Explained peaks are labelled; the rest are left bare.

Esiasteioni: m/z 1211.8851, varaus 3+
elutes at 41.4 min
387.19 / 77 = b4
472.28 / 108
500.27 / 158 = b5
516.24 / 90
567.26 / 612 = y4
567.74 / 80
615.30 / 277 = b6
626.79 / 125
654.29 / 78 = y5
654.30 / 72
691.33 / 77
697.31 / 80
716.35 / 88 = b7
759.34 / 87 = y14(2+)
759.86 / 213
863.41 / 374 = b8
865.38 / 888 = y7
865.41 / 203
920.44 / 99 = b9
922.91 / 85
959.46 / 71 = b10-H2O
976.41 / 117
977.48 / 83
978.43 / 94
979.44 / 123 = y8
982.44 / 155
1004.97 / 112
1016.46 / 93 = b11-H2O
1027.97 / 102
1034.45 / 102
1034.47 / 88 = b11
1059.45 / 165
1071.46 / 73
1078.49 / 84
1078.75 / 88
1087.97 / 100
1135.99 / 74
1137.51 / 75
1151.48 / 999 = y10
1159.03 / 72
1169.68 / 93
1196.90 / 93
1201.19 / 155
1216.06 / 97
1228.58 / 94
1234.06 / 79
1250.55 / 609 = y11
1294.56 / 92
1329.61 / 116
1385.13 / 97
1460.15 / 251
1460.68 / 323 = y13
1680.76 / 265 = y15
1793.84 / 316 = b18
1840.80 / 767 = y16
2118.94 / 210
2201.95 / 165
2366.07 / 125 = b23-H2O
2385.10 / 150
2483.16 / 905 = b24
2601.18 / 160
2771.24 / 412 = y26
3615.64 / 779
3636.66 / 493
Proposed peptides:
  VTDAIDTFGGGTANLM[Oxidation]NVC[Carbamidomethyl]YGPLVN[Deamidated]GNPNSPYC[Carbamidomethyl]K 95%
Mods: oxidation on M16, carbamidomethylation on C19, deamidation on N25 and carbamidomethylation on C33
Molecular formula: C155H237N41O54S3
Error: +3.1 ppm
Share of listed intensity explained: 58%
Bond coverage: 17 of 33
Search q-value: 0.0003
From protein: TonB-dependent receptor (CCNA_02910, A0A0H3CBS1)
Protein's organism: Caulobacter vibrioides
Precursor neutral mass: 3632.633 Da
Stretches of unproven order: V1-A4, T12-V18, P22-L23, N25-G26, P28-N29, P31-K34

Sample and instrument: The sample originates from Caulobacter vibrioides NA1000. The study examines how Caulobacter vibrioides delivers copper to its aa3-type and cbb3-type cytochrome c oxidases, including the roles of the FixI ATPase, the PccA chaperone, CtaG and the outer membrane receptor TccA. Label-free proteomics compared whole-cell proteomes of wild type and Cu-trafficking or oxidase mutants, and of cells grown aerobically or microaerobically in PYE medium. Sample details: strain: NA1000; material: whole cells. The digest was prepared with trypsin. The peptides were measured on timsTOF Pro.